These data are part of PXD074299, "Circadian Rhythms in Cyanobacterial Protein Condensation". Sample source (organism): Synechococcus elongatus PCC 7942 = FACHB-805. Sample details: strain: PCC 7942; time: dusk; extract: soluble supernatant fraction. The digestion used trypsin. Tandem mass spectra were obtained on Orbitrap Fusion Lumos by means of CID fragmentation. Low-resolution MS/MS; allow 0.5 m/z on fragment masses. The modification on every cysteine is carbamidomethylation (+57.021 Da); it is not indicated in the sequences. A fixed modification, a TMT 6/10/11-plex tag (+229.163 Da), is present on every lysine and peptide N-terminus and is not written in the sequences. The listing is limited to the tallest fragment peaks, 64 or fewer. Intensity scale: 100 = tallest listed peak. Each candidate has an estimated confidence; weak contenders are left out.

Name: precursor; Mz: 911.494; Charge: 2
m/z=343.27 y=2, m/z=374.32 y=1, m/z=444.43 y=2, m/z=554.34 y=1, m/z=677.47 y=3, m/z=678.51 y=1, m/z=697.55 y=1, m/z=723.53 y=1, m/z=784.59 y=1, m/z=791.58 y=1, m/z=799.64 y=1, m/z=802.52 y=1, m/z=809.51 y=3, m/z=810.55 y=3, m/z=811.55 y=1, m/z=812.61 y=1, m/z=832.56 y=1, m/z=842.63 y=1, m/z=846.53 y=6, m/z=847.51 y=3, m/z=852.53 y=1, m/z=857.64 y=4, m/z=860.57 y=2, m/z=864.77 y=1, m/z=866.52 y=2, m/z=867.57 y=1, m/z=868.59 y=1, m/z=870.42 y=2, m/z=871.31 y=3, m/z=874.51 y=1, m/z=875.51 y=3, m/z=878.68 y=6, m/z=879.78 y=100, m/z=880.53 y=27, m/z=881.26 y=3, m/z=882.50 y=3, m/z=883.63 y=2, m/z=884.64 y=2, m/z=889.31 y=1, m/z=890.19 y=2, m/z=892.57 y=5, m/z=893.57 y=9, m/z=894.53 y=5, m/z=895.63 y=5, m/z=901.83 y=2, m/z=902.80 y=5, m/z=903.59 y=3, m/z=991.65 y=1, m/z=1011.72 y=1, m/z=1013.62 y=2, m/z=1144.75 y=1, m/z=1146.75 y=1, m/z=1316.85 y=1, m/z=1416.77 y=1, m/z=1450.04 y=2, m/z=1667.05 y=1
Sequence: LTM[Oxidation]SMTPPLVSMLR (high)
PTMs: oxidation on M3
Elemental formula: C76[13C]4H141N18[15N]O22S3
Calculated mass: 1820.9765 Da
Explained intensity: 8%
Bond coverage: 1 of 13
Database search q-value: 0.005
From protein: Uncharacterized protein (Synpcc7942_1889, Q31M00)
Measured neutral mass: 1820.973 Da
Residues whose order the peaks leave open: L1-M5, T6-R14
Explained peaks:
m/z=343.27 y=2 assignment=none, m/z=374.32 y=1 assignment=none, m/z=444.43 y=2 assignment=none, m/z=554.34 y=1 assignment=none, m/z=677.47 y=3 assignment=none, m/z=678.51 y=1 assignment=none, m/z=697.55 y=1 assignment=none, m/z=723.53 y=1 assignment=none, m/z=784.59 y=1 assignment=none, m/z=791.58 y=1 assignment=none, m/z=799.64 y=1 assignment=none, m/z=802.52 y=1 assignment=none, m/z=809.51 y=3 assignment=b5, m/z=810.55 y=3 assignment=none, m/z=811.55 y=1 assignment=none, m/z=812.61 y=1 assignment=none, m/z=832.56 y=1 assignment=none, m/z=842.63 y=1 assignment=none, m/z=846.53 y=6 assignment=none, m/z=847.51 y=3 assignment=none, m/z=852.53 y=1 assignment=none, m/z=857.64 y=4 assignment=none, m/z=860.57 y=2 assignment=none, m/z=864.77 y=1 assignment=none, m/z=866.52 y=2 assignment=none, m/z=867.57 y=1 assignment=none, m/z=868.59 y=1 assignment=none, m/z=870.42 y=2 assignment=none, m/z=871.31 y=3 assignment=none, m/z=874.51 y=1 assignment=none, m/z=875.51 y=3 assignment=none, m/z=878.68 y=6 assignment=none, m/z=879.78 y=100 assignment=none, m/z=880.53 y=27 assignment=none, m/z=881.26 y=3 assignment=none, m/z=882.50 y=3 assignment=none, m/z=883.63 y=2 assignment=none, m/z=884.64 y=2 assignment=none, m/z=889.31 y=1 assignment=none, m/z=890.19 y=2 assignment=none, m/z=892.57 y=5 assignment=b6-H2O, m/z=893.57 y=9 assignment=b6-NH3, m/z=894.53 y=5 assignment=none, m/z=895.63 y=5 assignment=none, m/z=901.83 y=2 assignment=none, m/z=902.80 y=5 assignment=none, m/z=903.59 y=3 assignment=none, m/z=991.65 y=1 assignment=none, m/z=1011.72 y=1 assignment=none, m/z=1013.62 y=2 assignment=y9, m/z=1144.75 y=1 assignment=none, m/z=1146.75 y=1 assignment=none, m/z=1316.85 y=1 assignment=none, m/z=1416.77 y=1 assignment=none, m/z=1450.04 y=2 assignment=none, m/z=1667.05 y=1 assignment=none